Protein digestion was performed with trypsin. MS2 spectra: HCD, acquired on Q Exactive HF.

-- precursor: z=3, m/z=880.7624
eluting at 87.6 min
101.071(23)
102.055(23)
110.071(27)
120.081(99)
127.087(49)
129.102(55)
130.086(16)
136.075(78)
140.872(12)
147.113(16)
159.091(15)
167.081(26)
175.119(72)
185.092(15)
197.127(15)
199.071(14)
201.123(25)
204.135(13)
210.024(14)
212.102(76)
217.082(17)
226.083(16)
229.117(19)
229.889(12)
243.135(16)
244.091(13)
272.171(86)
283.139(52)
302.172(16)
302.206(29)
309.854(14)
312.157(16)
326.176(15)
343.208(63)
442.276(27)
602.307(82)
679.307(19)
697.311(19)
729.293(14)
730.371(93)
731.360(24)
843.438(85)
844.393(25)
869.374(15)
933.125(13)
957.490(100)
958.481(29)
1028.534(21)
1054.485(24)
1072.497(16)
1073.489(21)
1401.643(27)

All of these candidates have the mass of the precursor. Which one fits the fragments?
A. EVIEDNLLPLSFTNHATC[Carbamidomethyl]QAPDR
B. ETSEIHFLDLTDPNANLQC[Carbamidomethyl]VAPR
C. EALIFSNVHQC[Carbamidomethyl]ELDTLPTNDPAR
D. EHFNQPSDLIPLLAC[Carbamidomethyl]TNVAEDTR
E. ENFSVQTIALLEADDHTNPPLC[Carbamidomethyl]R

The answer is B.

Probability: 98%
Labelled peaks: imm(Q) = 101.071; a1 = 102.055; imm(H) = 110.071; imm(F) = 120.081; y1 = 175.119; internal SE-H2O = 199.071; internal LD-CO = 201.123; internal PN = 212.102; internal SE = 217.082; internal LD = 229.117; internal EI = 243.135; y2 = 272.171; internal PNA = 283.139; y3-NH3 = 326.176; y3 = 343.208; y4 = 442.276; y5 = 602.307; b6-H2O = 679.307; b6 = 697.311; y6 = 730.371; y7 = 843.438; b7 = 844.393; y8 = 957.490; y9 = 1028.534; b9-H2O = 1054.485; b9 = 1072.497; b12 = 1401.643